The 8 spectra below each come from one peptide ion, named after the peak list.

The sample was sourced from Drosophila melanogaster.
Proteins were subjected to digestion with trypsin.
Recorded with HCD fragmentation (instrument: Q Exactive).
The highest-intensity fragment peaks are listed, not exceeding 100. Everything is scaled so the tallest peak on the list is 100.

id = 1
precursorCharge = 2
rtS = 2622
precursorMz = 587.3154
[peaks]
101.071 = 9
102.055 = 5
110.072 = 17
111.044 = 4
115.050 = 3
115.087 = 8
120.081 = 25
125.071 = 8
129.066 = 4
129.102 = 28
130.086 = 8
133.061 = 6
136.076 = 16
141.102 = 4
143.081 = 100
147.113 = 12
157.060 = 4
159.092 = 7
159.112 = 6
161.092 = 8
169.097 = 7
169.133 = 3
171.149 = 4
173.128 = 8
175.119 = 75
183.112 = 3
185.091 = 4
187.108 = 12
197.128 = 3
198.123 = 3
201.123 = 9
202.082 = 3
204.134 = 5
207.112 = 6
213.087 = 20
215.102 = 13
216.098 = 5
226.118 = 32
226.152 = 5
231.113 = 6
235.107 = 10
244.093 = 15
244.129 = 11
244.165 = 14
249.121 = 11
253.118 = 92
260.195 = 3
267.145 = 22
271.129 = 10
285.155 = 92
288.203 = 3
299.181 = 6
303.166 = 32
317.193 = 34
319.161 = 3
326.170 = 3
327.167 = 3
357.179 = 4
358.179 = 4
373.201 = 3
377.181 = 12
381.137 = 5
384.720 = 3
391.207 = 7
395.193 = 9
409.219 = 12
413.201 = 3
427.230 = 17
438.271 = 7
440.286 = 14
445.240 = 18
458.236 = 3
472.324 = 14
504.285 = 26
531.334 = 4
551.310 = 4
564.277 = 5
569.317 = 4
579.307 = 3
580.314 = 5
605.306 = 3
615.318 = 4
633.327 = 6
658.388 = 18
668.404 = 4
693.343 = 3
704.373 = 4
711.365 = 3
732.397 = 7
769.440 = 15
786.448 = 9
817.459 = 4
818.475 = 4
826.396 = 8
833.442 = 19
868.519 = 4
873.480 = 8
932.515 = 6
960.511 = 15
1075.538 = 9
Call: DQLIVFHSSK, 90%
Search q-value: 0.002 | Source protein: Unconventional myosin ID (Myo31DF, Q23978) | Protein positions: 914-923 | Stretches of unproven order: D1-Q2
Fragment ions:
| m/z | ion |
|---|---|
| 147.113 | y1 |
| 458.236 | y4 |
| 605.306 | y5 |
| 704.373 | y6 |
| 817.459 | y7 |
| 244.093 | b2 |
| 357.179 | b3 |
| 427.230 | b7 2+ |
| 129.102 | y1-H2O |
| 130.086 | y1-NH3 |
| 303.166 | y3-H2O |
| 216.098 | a2 |
| 101.071 | imm(Q) |
| 110.072 | imm(H) |
| 120.081 | imm(F) |

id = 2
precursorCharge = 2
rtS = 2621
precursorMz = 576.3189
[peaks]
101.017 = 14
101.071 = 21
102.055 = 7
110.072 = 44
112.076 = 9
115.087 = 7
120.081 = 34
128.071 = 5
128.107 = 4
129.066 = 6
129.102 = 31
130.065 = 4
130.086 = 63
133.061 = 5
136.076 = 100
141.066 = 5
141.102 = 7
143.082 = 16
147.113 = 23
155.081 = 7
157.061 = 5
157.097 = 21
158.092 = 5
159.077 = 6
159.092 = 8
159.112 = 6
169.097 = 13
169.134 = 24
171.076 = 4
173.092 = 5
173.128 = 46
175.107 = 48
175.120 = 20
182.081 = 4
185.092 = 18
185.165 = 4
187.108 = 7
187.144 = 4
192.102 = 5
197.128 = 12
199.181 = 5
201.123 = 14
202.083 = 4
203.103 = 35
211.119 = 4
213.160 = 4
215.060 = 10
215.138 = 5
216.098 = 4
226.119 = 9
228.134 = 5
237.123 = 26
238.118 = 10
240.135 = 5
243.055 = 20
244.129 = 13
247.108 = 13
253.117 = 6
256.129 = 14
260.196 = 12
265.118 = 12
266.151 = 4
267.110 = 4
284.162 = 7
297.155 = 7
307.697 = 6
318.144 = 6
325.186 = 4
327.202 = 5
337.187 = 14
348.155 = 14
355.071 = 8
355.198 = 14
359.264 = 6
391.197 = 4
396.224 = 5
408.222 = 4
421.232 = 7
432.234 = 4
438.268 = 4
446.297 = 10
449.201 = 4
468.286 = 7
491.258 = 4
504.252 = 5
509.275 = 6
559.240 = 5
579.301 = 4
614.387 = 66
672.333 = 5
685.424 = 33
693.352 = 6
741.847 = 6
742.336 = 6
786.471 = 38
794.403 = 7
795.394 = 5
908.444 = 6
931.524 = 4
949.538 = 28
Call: TTYTAPASVLK, 99%
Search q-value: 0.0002 | Stretches of unproven order: P6-A7
Fragment ions:
| m/z | ion |
|---|---|
| 147.113 | y1 |
| 260.196 | y2 |
| 359.264 | y3 |
| 446.297 | y4 |
| 614.387 | y6 |
| 307.697 | y6 2+ |
| 685.424 | y7 |
| 786.471 | y8 |
| 949.538 | y9 |
| 203.103 | b2 |
| 129.102 | y1-H2O |
| 130.086 | y1-NH3 |
| 931.524 | y9-H2O |
| 185.092 | b2-H2O |
| 348.155 | b3-H2O |
| 449.201 | b4-H2O |
| 175.107 | a2 |
| 238.118 | int(PAS-H2O) |
| 240.135 | int(APA) |
| 256.129 | int(PAS) |
| 355.198 | int(PASV) |
| 136.076 | imm(Y) |

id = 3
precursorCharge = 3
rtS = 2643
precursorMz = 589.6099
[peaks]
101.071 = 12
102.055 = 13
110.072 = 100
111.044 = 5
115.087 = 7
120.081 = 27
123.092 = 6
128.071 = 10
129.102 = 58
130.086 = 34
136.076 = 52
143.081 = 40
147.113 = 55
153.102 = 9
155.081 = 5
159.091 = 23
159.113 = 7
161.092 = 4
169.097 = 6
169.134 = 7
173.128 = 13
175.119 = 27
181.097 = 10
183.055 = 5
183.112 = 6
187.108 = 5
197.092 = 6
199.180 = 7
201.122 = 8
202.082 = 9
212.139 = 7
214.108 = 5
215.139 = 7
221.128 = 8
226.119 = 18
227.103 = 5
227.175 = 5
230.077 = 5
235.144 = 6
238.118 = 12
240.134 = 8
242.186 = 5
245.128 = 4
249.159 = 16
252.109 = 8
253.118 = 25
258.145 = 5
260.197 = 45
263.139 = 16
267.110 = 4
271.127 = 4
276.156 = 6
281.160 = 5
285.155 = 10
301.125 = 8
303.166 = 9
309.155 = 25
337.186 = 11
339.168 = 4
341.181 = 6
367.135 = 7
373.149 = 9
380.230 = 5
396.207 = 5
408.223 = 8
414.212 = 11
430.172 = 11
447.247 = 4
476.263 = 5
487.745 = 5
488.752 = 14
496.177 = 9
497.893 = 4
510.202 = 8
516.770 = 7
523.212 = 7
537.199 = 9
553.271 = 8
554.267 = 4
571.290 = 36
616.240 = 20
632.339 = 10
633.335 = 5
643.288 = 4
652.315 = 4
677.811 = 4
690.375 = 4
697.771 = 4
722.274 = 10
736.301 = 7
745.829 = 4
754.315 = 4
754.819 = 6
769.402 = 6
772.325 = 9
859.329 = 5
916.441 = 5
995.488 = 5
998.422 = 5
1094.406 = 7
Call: LYHNDEPEHWADLK, 99%
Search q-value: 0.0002 | Source protein: EG:100G10.1 protein (EG:100G10.1, O76861) | Protein positions: 95-108 | Stretches of unproven order: L1-Y2, N4-D5, P7-E8, W10-D12
Fragment ions:
| m/z | ion |
|---|---|
| 147.113 | y1 |
| 260.197 | y2 |
| 632.339 | y5 |
| 769.402 | y6 |
| 995.488 | y8 |
| 745.829 | y12 2+ |
| 414.212 | b3 |
| 643.288 | b5 |
| 772.325 | b6 |
| 998.422 | b8 |
| 754.315 | b12 2+ |
| 129.102 | y1-H2O |
| 130.086 | y1-NH3 |
| 242.186 | y2-H2O |
| 396.207 | b3-H2O |
| 249.159 | a2 |
| 367.135 | int(HND) |
| 373.149 | int(WAD) |
| 496.177 | int(HNDE) |
| 736.301 | int(PEHWAD) |
| 102.055 | imm(E) |
| 110.072 | imm(H) |
| 136.076 | imm(Y) |
| 159.091 | imm(W) |
| 754.819 | b12 2+ M+1 |

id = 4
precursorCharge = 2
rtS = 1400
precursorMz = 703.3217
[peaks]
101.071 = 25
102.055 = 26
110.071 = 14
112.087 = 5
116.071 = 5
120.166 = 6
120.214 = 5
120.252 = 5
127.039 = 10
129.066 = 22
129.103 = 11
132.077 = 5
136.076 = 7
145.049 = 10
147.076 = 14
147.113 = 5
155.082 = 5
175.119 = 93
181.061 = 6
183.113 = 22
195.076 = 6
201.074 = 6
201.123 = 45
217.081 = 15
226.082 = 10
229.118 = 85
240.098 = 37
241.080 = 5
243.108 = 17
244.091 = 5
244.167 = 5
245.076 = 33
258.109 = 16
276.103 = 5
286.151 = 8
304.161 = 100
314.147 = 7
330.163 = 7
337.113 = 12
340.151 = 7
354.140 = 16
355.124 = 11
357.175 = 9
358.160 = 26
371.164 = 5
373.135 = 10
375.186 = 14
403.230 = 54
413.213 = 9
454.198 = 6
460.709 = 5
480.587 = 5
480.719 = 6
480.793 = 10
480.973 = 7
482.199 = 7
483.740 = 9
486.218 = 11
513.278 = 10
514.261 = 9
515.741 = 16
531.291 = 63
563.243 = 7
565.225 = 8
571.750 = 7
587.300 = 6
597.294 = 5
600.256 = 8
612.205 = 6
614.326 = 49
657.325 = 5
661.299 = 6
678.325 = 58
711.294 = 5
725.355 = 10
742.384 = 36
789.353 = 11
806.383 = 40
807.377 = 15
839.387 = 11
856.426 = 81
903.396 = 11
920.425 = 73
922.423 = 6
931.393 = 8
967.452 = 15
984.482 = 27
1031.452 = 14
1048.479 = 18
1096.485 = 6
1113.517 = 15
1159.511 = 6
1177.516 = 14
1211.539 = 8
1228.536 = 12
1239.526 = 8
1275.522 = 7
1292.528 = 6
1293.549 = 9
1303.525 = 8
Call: LDEQNQM(+15.99)QVER, 99%
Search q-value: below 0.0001 | Source protein: Arginine and glutamate-rich protein 1 (Arglu1, Q9VL63) | Protein positions: 114-124 | Stretches of unproven order: L1-D2
Fragment ions:
| m/z | ion |
|---|---|
| 175.119 | y1 |
| 304.161 | y2 |
| 403.230 | y3 |
| 531.291 | y4 |
| 678.325 | y5 |
| 806.383 | y6 |
| 920.425 | y7 |
| 1048.479 | y8 |
| 1177.516 | y9 |
| 229.118 | b2 |
| 358.160 | b3 |
| 486.218 | b4 |
| 600.256 | b5 |
| 286.151 | y2-H2O |
| 513.278 | y4-H2O |
| 514.261 | y4-NH3 |
| 614.326 | y5-CH4SO |
| 661.299 | y5-NH3 |
| 742.384 | y6-CH4SO |
| 789.353 | y6-NH3 |
| 856.426 | y7-CH4SO |
| 903.396 | y7-NH3 |
| 984.482 | y8-CH4SO |
| 1031.452 | y8-NH3 |
| 515.741 | y8-H2O 2+ |
| 1159.511 | y9-H2O |
| 1275.522 | y10-NH3 |
| 340.151 | b3-H2O |
| 711.294 | b6-NH3 |
| 201.123 | a2 |
| 330.163 | a3 |
| 217.081 | int(DE-CO) |
| 240.098 | int(EQ-H2O) |
| 243.108 | int(QN) |
| 245.076 | int(DE) |
| 258.109 | int(EQ) |
| 276.103 | int(QM(+15.99)) |
| 355.124 | int(DEQ-H2O) |
| 357.175 | int(QVE) |
| 371.164 | int(QNQ) |
| 373.135 | int(DEQ) |
| 101.071 | imm(Q) |
| 102.055 | imm(E) |
| 112.087 | imm(R-NH3) |

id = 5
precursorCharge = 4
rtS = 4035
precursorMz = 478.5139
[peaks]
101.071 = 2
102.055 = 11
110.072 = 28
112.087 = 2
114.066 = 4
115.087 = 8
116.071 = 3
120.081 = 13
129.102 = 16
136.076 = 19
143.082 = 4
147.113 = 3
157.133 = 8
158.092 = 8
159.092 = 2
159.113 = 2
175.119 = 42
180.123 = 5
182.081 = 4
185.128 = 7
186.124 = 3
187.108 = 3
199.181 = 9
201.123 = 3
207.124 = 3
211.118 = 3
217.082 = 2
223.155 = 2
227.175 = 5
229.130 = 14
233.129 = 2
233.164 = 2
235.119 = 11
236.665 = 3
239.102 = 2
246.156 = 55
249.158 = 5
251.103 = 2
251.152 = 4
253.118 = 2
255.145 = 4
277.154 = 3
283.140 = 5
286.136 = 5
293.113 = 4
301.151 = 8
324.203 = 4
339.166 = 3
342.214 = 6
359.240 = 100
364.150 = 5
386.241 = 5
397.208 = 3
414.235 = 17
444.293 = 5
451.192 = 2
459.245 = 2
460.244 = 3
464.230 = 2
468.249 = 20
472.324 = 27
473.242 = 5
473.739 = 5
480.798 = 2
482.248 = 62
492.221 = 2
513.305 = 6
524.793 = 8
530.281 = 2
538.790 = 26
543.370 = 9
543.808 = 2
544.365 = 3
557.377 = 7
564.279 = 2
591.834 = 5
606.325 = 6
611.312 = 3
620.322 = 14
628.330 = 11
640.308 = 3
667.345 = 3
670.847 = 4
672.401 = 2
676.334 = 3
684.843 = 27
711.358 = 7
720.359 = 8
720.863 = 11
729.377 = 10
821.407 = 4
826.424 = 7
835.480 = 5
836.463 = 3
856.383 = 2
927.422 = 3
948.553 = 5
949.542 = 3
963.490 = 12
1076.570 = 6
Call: KGDLVDTPHLYEALLAR, 99%
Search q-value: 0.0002 | Stretches of unproven order: K1-G2
Fragment ions:
| m/z | ion |
|---|---|
| 175.119 | y1 |
| 246.156 | y2 |
| 359.240 | y3 |
| 180.123 | y3 2+ |
| 472.324 | y4 |
| 236.665 | y4 2+ |
| 672.401 | y6 |
| 948.553 | y8 |
| 591.834 | y10 2+ |
| 186.124 | b2 |
| 301.151 | b3 |
| 414.235 | b4 |
| 513.305 | b5 |
| 628.330 | b6 |
| 729.377 | b7 |
| 826.424 | b8 |
| 963.490 | b9 |
| 482.248 | b9 2+ |
| 1076.570 | b10 |
| 538.790 | b10 2+ |
| 620.322 | b11 2+ |
| 684.843 | b12 2+ |
| 720.359 | b13 2+ |
| 158.092 | y1-NH3 |
| 229.130 | y2-NH3 |
| 342.214 | y3-NH3 |
| 283.140 | b3-H2O |
| 397.208 | b4-NH3 |
| 473.242 | b9-H2O 2+ |
| 473.739 | b9-NH3 2+ |
| 530.281 | b10-NH3 2+ |
| 676.334 | b12-NH3 2+ |
| 386.241 | a4 |
| 157.133 | int(AL-CO) |
| 185.128 | int(AL) |
| 199.181 | int(LL-CO) |
| 207.124 | int(PH-CO) |
| 217.082 | int(DT) |
| 223.155 | int(HL-CO) |
| 227.175 | int(LL) |
| 235.119 | int(PH) |
| 249.158 | int(LY-CO) |
| 251.152 | int(HL) |
| 277.154 | int(LY) |
| 293.113 | int(YE) |
| 364.150 | int(YEA) |
| 451.192 | int(DTPH) |
| 640.308 | int(PHLYE) |
| 102.055 | imm(E) |
| 110.072 | imm(H) |
| 112.087 | imm(R-NH3) |
| 136.076 | imm(Y) |
| 720.863 | b13 2+ M+1 |

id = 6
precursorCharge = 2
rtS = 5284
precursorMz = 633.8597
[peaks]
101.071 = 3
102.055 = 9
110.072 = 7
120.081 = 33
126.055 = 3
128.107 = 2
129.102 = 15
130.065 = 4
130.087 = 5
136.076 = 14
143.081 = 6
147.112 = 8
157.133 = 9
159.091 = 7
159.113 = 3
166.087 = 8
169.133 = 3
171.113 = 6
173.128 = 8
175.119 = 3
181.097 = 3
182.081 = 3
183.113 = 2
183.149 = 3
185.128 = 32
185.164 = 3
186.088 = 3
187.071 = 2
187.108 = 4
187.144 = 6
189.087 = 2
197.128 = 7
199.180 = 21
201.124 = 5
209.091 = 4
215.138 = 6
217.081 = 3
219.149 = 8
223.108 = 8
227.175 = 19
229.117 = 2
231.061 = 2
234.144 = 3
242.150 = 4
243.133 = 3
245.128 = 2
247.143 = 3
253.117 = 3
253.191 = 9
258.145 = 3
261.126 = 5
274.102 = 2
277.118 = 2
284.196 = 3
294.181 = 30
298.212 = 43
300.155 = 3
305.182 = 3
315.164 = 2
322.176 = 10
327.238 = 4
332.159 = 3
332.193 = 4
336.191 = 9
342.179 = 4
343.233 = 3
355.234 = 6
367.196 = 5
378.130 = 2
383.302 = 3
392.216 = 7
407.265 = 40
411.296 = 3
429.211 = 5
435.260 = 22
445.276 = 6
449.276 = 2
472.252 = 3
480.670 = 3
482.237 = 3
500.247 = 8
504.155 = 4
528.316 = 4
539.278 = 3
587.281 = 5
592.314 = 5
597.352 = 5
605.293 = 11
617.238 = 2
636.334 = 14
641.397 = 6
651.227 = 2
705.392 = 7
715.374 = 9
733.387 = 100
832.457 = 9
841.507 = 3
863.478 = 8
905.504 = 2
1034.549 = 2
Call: (-17.03)-QPLLVPPFSASK, 99%
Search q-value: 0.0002 | Source protein: Cyclin-dependent kinase 12 (Cdk12, Q9VP22) | Protein positions: 669-680 | Stretches of unproven order: Q1-P2
Fragment ions:
| m/z | ion |
|---|---|
| 147.112 | y1 |
| 234.144 | y2 |
| 305.182 | y3 |
| 392.216 | y4 |
| 539.278 | y5 |
| 636.334 | y6 |
| 733.387 | y7 |
| 367.196 | y7 2+ |
| 832.457 | y8 |
| 209.091 | b2 |
| 322.176 | b3 |
| 435.260 | b4 |
| 129.102 | y1-H2O |
| 130.087 | y1-NH3 |
| 715.374 | y7-H2O |
| 181.097 | a2 |
| 294.181 | a3 |
| 407.265 | a4 |
| 332.159 | int(PFS) |
| 342.179 | int(PPF) |
| 429.211 | int(PPFS) |
| 500.247 | int(PPFSA) |
| 587.281 | int(PPFSAS) |
| 101.071 | imm(Q) |
| 120.081 | imm(F) |

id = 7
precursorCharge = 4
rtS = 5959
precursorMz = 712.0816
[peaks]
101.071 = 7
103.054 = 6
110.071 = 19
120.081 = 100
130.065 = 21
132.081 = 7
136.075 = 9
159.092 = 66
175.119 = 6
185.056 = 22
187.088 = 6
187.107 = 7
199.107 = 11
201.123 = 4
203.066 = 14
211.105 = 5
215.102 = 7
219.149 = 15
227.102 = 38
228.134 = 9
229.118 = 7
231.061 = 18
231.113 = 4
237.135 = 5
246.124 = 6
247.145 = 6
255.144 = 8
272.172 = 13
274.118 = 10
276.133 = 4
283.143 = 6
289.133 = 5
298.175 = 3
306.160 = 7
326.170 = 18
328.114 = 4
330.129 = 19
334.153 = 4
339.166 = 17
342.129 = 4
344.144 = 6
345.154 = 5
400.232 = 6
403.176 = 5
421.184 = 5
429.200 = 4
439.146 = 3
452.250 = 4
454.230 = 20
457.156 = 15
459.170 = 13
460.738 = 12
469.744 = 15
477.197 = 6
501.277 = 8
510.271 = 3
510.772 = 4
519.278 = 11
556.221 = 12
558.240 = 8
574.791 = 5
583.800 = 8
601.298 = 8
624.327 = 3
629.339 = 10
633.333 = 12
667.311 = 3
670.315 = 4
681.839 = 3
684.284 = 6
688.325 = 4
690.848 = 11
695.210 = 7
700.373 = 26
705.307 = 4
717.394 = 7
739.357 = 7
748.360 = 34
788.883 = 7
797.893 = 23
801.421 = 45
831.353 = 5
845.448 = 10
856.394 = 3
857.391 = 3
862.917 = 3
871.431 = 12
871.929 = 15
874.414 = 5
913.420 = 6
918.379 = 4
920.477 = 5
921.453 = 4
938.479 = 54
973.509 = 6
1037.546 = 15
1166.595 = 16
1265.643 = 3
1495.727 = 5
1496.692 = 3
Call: DDPEVQFSWFVDDVEVHTAQTQPR, 99%
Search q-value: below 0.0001 | Stretches of unproven order: none
Fragment ions:
| m/z | ion |
|---|---|
| 175.119 | y1 |
| 272.172 | y2 |
| 400.232 | y3 |
| 501.277 | y4 |
| 629.339 | y5 |
| 700.373 | y6 |
| 801.421 | y7 |
| 938.479 | y8 |
| 469.744 | y8 2+ |
| 1037.546 | y9 |
| 519.278 | y9 2+ |
| 1166.595 | y10 |
| 583.800 | y10 2+ |
| 633.333 | y11 2+ |
| 690.848 | y12 2+ |
| 1495.727 | y13 |
| 748.360 | y13 2+ |
| 797.893 | y14 2+ |
| 871.431 | y15 2+ |
| 231.061 | b2 |
| 328.114 | b3 |
| 457.156 | b4 |
| 556.221 | b5 |
| 684.284 | b6 |
| 831.353 | b7 |
| 918.379 | b8 |
| 255.144 | y2-NH3 |
| 920.477 | y8-H2O |
| 921.453 | y8-NH3 |
| 460.738 | y8-H2O 2+ |
| 510.271 | y9-H2O 2+ |
| 574.791 | y10-H2O 2+ |
| 624.327 | y11-H2O 2+ |
| 681.839 | y12-H2O 2+ |
| 739.357 | y13-H2O 2+ |
| 788.883 | y14-H2O 2+ |
| 862.917 | y15-NH3 2+ |
| 439.146 | b4-H2O |
| 203.066 | a2 |
| 187.107 | int(VD-CO) |
| 199.107 | int(PE-CO) |
| 201.123 | int(EV-CO) |
| 215.102 | int(VD) |
| 219.149 | int(FV-CO) |
| 227.102 | int(PE) |
| 228.134 | int(VQ) |
| 229.118 | int(EV) |
| 237.135 | int(VH) |
| 246.124 | int(SW-CO) |
| 247.145 | int(FV) |
| 274.118 | int(SW) |
| 276.133 | int(QF) |
| 306.160 | int(WF-CO) |
| 326.170 | int(PEV) |
| 330.129 | int(VDD) |
| 334.153 | int(WF) |
| 342.129 | int(DPE) |
| 344.144 | int(DVE) |
| 403.176 | int(FSW-H2O) |
| 421.184 | int(FSW) |
| 429.200 | int(VDDV) |
| 454.230 | int(PEVQ) |
| 459.170 | int(DDVE) |
| 477.197 | int(FVDD) |
| 601.298 | int(PEVQF) |
| 688.325 | int(PEVQFS) |
| 101.071 | imm(Q) |
| 110.071 | imm(H) |
| 120.081 | imm(F) |
| 159.092 | imm(W) |
| 510.772 | y9-H2O 2+ M+1 |
| 871.929 | y15 2+ M+1 |

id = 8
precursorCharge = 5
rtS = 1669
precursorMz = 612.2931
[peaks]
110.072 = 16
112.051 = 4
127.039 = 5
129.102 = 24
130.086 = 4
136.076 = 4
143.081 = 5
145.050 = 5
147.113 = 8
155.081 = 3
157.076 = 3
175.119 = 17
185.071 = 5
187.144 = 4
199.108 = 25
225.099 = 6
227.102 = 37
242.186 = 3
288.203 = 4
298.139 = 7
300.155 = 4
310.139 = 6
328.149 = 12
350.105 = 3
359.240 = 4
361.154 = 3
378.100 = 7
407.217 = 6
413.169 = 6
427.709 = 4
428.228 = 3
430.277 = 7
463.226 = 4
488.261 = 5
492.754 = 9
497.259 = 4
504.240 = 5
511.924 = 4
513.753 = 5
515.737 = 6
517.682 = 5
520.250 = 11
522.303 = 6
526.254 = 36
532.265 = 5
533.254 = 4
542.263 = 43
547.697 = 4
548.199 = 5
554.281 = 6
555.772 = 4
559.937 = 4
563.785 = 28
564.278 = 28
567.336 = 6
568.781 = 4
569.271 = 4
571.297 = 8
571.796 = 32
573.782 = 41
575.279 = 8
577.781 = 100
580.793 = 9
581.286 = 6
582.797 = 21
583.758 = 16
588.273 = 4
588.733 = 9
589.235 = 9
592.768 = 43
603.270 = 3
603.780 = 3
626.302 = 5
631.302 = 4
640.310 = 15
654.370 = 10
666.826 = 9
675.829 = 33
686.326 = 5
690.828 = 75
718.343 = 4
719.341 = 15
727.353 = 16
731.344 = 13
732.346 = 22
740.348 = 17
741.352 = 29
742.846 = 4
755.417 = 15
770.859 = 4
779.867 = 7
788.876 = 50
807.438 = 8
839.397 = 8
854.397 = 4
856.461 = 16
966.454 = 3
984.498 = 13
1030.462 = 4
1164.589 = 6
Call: RRDEEPAATGAPETPEADGGGHTTSHAALR, 99%
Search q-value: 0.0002 | Source protein: QKR58E-1 (qkr58E-1, O44435) | Protein positions: 20-49 | Stretches of unproven order: R1-E5, P6-A7
Fragment ions:
| m/z | ion |
|---|---|
| 175.119 | y1 |
| 288.203 | y2 |
| 359.240 | y3 |
| 430.277 | y4 |
| 567.336 | y5 |
| 654.370 | y6 |
| 755.417 | y7 |
| 856.461 | y8 |
| 497.259 | y9 2+ |
| 554.281 | y11 2+ |
| 1164.589 | y12 |
| 582.797 | y12 2+ |
| 640.310 | y13 2+ |
| 675.829 | y14 2+ |
| 740.348 | y15 2+ |
| 788.876 | y16 2+ |
| 526.254 | y16 3+ |
| 839.397 | y17 2+ |
| 559.937 | y17 3+ |
| 686.326 | b5 |
| 427.709 | b7 2+ |
| 463.226 | b8 2+ |
| 513.753 | b9 2+ |
| 542.263 | b10 2+ |
| 577.781 | b11 2+ |
| 626.302 | b12 2+ |
| 690.828 | b13 2+ |
| 741.352 | b14 2+ |
| 488.261 | y9-H2O 2+ |
| 631.302 | y13-H2O 2+ |
| 666.826 | y14-H2O 2+ |
| 731.344 | y15-H2O 2+ |
| 779.867 | y16-H2O 2+ |
| 533.254 | b10-H2O 2+ |
| 568.781 | b11-H2O 2+ |
| 569.271 | b11-NH3 2+ |
| 732.346 | b14-H2O 2+ |
| 143.081 | int(AA) |
| 199.108 | int(TP) |
| 225.099 | int(SH) |
| 227.102 | int(EP) |
| 298.139 | int(EPA) |
| 310.139 | int(PET-H2O) |
| 328.149 | int(PET) |
| 413.169 | int(PEAD) |
| 110.072 | imm(H) |